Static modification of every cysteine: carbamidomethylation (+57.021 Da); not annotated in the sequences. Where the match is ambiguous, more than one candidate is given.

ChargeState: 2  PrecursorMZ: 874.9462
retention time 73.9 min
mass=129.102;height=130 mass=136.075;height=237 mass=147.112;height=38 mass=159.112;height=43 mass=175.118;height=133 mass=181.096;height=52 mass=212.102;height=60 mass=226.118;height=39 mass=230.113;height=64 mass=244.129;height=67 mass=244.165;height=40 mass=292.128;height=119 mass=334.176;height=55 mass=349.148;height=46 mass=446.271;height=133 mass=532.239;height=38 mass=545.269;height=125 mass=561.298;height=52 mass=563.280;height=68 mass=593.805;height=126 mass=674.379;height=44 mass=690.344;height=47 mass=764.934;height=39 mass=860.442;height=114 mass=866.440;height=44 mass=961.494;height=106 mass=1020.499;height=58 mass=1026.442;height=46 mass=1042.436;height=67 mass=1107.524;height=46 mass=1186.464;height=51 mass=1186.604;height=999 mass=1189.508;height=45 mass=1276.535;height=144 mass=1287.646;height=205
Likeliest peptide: LGYQTPQTGELDVATR (near certain, 99%)
Modified residues: none; Chemical formula: C75H121N21O27; Mass error: +2.2 ppm; Matched intensity: 73%; Cleavages seen: 9 of 15; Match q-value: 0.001; Observed mass: 1747.878 Da; Peptide ends: one end was not made by the enzyme; Stretches of unproven order: L1-Y3, P6-Q7, G9-E10, V13-T15
Peak labels: 136.075 = imm. Y; 175.118 = y_1; 212.102 = internal QT-H2O; 226.118 = internal PQ; 230.113 = internal QT; 292.128 = internal YQ; 334.176 = b_3; 349.148 = internal GYQ; 446.271 = y_4; 545.269 = b_5-H2O; 561.298 = y_5; 563.280 = b_5; 593.805 = y_11²⁺; 674.379 = y_6; 860.442 = y_8; 961.494 = y_9; 1186.604 = y_11; 1287.646 = y_12

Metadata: Proteins were subjected to digestion with trypsin. Note that the instrument was Q Exactive HF.